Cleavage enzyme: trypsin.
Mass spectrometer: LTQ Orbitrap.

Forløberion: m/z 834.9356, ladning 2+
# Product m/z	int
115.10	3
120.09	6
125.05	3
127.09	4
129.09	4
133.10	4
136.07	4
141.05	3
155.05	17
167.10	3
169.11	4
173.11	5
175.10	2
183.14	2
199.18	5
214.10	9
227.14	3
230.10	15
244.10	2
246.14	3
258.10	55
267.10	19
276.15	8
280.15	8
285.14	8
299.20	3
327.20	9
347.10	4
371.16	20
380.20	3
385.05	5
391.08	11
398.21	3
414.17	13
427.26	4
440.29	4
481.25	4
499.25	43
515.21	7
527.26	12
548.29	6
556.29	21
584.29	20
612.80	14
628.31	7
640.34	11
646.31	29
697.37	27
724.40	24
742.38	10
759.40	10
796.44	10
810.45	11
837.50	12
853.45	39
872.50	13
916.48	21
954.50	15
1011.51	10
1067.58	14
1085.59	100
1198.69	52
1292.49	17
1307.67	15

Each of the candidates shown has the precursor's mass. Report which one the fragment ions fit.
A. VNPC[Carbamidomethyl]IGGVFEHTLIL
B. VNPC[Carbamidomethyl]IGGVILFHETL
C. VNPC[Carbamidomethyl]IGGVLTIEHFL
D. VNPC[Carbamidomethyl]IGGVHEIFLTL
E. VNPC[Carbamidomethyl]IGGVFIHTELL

B

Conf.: 99%
Annotation: 327.20: IGGV internal | 414.17: FHE internal | 481.25: y4-H2O | 499.25: y4 | 527.26: LFHE internal | 556.29: a5 | 584.29: b5 | 628.31: y5-H2O | 646.31: y5 | 759.40: y6 | 872.50: y7 | 1067.58: y10-H2O | 1085.59: y10 | 1198.69: y11 | 1307.67: b12